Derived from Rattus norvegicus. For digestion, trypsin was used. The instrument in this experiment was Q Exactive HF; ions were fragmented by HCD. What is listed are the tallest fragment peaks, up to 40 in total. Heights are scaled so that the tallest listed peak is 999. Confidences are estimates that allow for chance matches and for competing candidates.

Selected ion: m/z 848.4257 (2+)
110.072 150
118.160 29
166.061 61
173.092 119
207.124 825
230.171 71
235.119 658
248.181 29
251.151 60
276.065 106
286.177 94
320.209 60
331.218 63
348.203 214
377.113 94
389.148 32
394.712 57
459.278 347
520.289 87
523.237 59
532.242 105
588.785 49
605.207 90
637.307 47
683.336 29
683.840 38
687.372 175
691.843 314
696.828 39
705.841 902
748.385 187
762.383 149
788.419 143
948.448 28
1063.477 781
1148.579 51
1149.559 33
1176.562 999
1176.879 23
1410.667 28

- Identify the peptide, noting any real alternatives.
  (+229.16)-TQPMTC(+57.02)DLPHLPG - near certain

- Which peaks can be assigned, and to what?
  1176.562 -> b8, 705.841 -> b10^2, 207.124 -> internal PH-CO, 1063.477 -> b7, 235.119 -> internal PH, 459.278 -> b2, 348.203 -> internal LPH, 687.372 -> b4, 110.072 -> H immonium, 762.383 -> b11^2, 788.419 -> b5, 173.092 -> y2, 276.065 -> internal C(+57.02)D, 377.113 -> internal TC(+57.02)D, 286.177 -> y3, 605.207 -> internal PMTC(+57.02)D, 520.289 -> y5, 230.171 -> whole tag, 331.218 -> b1, 251.151 -> internal HL, 389.148 -> internal C(+57.02)DL, 948.448 -> b6, 1410.667 -> b10

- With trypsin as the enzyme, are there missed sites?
  None present.

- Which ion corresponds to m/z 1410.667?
  m/z 1410.667: b10, the first 10 residues (TQPMTCDLPH), charge 1+.

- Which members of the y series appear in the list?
  y2, y3 and y5.